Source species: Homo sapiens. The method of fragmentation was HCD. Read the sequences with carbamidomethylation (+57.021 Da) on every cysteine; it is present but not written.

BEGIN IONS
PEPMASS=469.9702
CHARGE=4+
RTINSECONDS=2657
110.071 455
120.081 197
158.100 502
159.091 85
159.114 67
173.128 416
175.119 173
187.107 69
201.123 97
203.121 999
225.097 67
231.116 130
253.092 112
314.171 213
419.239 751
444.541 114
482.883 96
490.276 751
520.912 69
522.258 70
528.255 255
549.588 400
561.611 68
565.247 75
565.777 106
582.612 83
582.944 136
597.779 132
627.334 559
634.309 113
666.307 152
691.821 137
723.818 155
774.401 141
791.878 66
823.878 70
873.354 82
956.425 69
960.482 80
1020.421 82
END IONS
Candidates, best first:
* MVSLDHSM[+15.9949]WFHAPFR - 99%
Modified residues: oxidation on M8
Monoisotopic mass: 1875.8549 Da
Precursor mass error: -1.7 ppm
Bond coverage: 11 of 14
Ion assignments: H immonium = 110.071 | F immonium = 120.081 | W immonium = 159.091 | VS-CO internal = 159.114 | SL-CO internal = 173.128 | y1+ = 175.119 | VS internal = 187.107 | SL internal = 201.123 | a2+ = 203.121 | HS internal = 225.097 | b2+ = 231.116 | DH internal = 253.092 | y5++ = 314.171 | y3+ = 419.239 | y10+++ = 444.541 | y11+++ = 482.883 | y4+ = 490.276 | y13+++ = 549.588 | y9-CH4SO++ = 565.777 | y14+++ = 582.612 | y14+++ 13C = 582.944 | y9++ = 597.779 | y5+ = 627.334 | y10-CH4SO++ = 634.309 | y10++ = 666.307 | y11-CH4SO++ = 691.821 | y11++ = 723.818 | y6+ = 774.401 | y13-CH4SO++ = 791.878 | y13++ = 823.878 | y7+ = 960.482